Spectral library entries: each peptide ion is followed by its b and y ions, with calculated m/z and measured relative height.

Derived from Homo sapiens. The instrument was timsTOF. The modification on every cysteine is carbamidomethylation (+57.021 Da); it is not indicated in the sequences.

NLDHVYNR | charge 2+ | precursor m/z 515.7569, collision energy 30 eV
1. m/z 228.134 (I 15) b(2)
2. m/z 289.162 (I 14) y(2)
3. m/z 343.161 (I 11) b(3)
4. m/z 452.225 (I 43) y(3)
5. m/z 480.220 (I 10) b(4)
6. m/z 551.294 (I 38) y(4)
7. m/z 579.289 (I 14) b(5)
8. m/z 688.353 (I 75) y(5)
9. m/z 742.352 (I 6) b(6)
10. m/z 803.379 (I 100) y(6)
11. m/z 856.395 (I 10) b(7)
12. m/z 916.464 (I 13) y(7)

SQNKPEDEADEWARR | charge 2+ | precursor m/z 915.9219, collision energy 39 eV
1. m/z 458.236 (I 96) b(4)
2. m/z 684.331 (I 69) b(6)
3. m/z 799.358 (I 51) b(7)
4. m/z 903.443 (I 100) y(7)
5. m/z 928.401 (I 72) b(8)
6. m/z 1147.513 (I 59) y(9)
7. m/z 1615.746 (I 85) y(13)

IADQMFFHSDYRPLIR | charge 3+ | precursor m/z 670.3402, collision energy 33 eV
1. m/z 300.155 (I 37) b(3)
2. m/z 327.724 (I 50) y(5)++
3. m/z 409.256 (I 78) y(6)++
4. m/z 428.214 (I 42) b(4)
5. m/z 498.340 (I 81) y(4)
6. m/z 510.285 (I 52) y(8)++
7. m/z 559.254 (I 45) b(5)
8. m/z 578.815 (I 35) y(9)++
9. m/z 652.349 (I 90) y(10)++
10. m/z 654.441 (I 20) y(5)
11. m/z 706.323 (I 25) b(6)
12. m/z 725.883 (I 100) y(11)++
13. m/z 791.403 (I 62) y(12)++
14. m/z 817.504 (I 28) y(6)
15. m/z 855.433 (I 41) y(13)++
16. m/z 861.409 (I 36) b(14)++
17. m/z 912.946 (I 77) y(14)++
18. m/z 917.951 (I 31) b(15)++
19. m/z 948.465 (I 19) y(15)++
20. m/z 1077.482 (I 12) b(9)
21. m/z 1156.622 (I 24) y(9)
22. m/z 1192.509 (I 15) b(10)

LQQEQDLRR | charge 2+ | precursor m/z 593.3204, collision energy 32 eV
1. m/z 370.208 (I 62) b(3)
2. m/z 444.304 (I 100) y(3)
3. m/z 499.251 (I 48) b(4)
4. m/z 687.390 (I 35) y(5)
5. m/z 742.337 (I 30) b(6)
6. m/z 816.432 (I 39) y(6)
7. m/z 944.491 (I 40) y(7)
8. m/z 1011.522 (I 20) b(8)

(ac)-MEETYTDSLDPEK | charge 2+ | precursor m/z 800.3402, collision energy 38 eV
1. m/z 303.101 (I 96) b(2)
2. m/z 373.208 (I 100) y(3)
3. m/z 432.144 (I 31) b(3)
4. m/z 488.235 (I 80) y(4)
5. m/z 533.191 (I 41) b(4)
6. m/z 601.319 (I 35) y(5)
7. m/z 688.351 (I 45) y(6)
8. m/z 696.255 (I 12) b(5)
9. m/z 797.302 (I 23) b(6)
10. m/z 803.378 (I 75) y(7)
11. m/z 904.426 (I 78) y(8)
12. m/z 912.329 (I 16) b(7)
13. m/z 999.361 (I 35) b(8)
14. m/z 1067.489 (I 37) y(9)
15. m/z 1168.537 (I 31) y(10)
16. m/z 1297.579 (I 20) y(11)
17. m/z 1426.622 (I 11) y(12)

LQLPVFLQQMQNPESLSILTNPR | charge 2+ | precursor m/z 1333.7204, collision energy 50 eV
1. m/z 272.172 (I 38) y(2)
2. m/z 386.215 (I 100) y(3)
3. m/z 487.262 (I 80) y(4)
4. m/z 600.346 (I 89) y(5)
5. m/z 698.424 (I 73) b(6)
6. m/z 713.430 (I 43) y(6)
7. m/z 800.462 (I 42) y(7)
8. m/z 811.508 (I 45) b(7)
9. m/z 939.566 (I 70) b(8)
10. m/z 1067.625 (I 76) b(9)
11. m/z 1198.665 (I 50) b(10)
12. m/z 1226.674 (I 52) y(11)
13. m/z 1326.724 (I 43) b(11)
14. m/z 1340.717 (I 43) y(12)
15. m/z 1440.767 (I 58) b(12)
16. m/z 1468.775 (I 31) y(13)

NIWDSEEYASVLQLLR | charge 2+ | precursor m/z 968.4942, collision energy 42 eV
1. m/z 228.134 (I 34) b(2)
2. m/z 288.203 (I 37) y(2)
3. m/z 401.287 (I 98) y(3)
4. m/z 414.214 (I 46) b(3)
5. m/z 529.241 (I 26) b(4)
6. m/z 529.346 (I 38) y(4)
7. m/z 616.273 (I 17) b(5)
8. m/z 642.430 (I 71) y(5)
9. m/z 741.498 (I 31) y(6)
10. m/z 745.315 (I 22) b(6)
11. m/z 828.530 (I 100) y(7)
12. m/z 874.358 (I 44) b(7)
13. m/z 899.567 (I 80) y(8)
14. m/z 1037.421 (I 22) b(8)
15. m/z 1062.631 (I 30) y(9)
16. m/z 1108.458 (I 24) b(9)
17. m/z 1191.673 (I 33) y(10)
18. m/z 1195.490 (I 22) b(10)
19. m/z 1320.716 (I 41) y(11)
20. m/z 1407.643 (I 19) b(12)
21. m/z 1407.748 (I 16) y(12)
22. m/z 1522.775 (I 31) y(13)
23. m/z 1535.701 (I 22) b(13)